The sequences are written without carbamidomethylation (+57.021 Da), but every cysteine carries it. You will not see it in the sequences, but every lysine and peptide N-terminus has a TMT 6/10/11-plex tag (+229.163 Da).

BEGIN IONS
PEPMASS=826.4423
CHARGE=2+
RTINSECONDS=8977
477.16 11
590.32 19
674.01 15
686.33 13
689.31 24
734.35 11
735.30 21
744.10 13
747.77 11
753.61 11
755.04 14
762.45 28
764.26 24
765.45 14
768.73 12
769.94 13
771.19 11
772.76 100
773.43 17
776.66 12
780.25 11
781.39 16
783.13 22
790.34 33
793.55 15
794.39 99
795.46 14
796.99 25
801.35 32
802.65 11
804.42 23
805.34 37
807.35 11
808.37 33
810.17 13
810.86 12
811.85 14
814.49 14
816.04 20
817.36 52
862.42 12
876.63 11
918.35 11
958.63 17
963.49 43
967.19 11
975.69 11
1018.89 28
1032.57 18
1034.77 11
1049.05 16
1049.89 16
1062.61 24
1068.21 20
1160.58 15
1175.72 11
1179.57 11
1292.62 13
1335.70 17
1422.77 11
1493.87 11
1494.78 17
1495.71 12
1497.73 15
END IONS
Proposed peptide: SCLVTGAGGFLGQR
ID confidence: 0.99
Modified residues: only the fixed ones | Monoisotopic mass: 1650.8715 Da | Error: -0.9 ppm | Share of listed intensity explained: 29% | Stretches of unproven order: G12-R14
Identified fragments:
  817.36 precursor-H2O++
  963.49 y10
  805.34 y8
  790.34 b5
  762.45 a5
  1062.61 y11
  689.31 b4
  590.32 b3
  1032.57 b9
  1335.70 y13
  1292.62 b11
  862.42 y9
  1179.57 b10
  734.35 y7
  1175.72 y12
  477.16 b2
  918.35 b7

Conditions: The origin of the sample is Rattus norvegicus. Protease used: trypsin. Instrument and fragmentation method: Orbitrap Fusion Lumos, CID. Fragment tolerance: 0.5 m/z.